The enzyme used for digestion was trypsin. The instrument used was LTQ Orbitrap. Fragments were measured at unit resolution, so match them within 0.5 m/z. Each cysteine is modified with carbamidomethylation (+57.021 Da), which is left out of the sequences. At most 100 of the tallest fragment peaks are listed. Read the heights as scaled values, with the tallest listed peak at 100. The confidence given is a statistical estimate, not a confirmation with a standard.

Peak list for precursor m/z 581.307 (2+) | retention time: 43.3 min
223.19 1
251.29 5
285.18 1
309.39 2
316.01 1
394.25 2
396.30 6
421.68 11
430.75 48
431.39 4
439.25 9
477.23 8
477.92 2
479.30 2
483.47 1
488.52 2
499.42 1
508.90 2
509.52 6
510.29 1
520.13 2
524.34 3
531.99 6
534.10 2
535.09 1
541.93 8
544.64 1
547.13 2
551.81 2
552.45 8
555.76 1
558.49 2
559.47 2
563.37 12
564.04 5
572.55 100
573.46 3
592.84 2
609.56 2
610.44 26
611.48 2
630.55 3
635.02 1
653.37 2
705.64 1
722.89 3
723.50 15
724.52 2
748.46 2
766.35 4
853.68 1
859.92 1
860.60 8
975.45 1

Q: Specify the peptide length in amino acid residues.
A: It contains 9 residues.

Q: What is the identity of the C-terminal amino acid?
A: Arginine (R).

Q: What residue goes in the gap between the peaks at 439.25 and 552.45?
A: The gap comes to 113.20. The residue that fits is leucine or isoleucine (L/I), residue mass 113.08.

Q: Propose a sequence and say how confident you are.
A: WDHLTLSQR(+6.02), confident, 99%

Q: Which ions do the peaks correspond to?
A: y3 at 396.30, y7++ at 430.75, b3 at 439.25, y4 at 509.52, a4 at 524.34, b4 at 552.45, precursor-H2O++ at 572.55, y5 at 610.44, y5 isotope at 611.48, b5 at 653.37, y6 at 723.50, y6 isotope at 724.52, b6 at 766.35, y7 at 860.60

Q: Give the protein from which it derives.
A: Metalloproteinase inhibitor 3 (Timp3, P39876), residues 124 to 132.

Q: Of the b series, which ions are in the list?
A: b3, b4, b5 and b6.

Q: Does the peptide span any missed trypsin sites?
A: No missed sites.

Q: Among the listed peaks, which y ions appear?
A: y3, y4, y5, y6 and y7.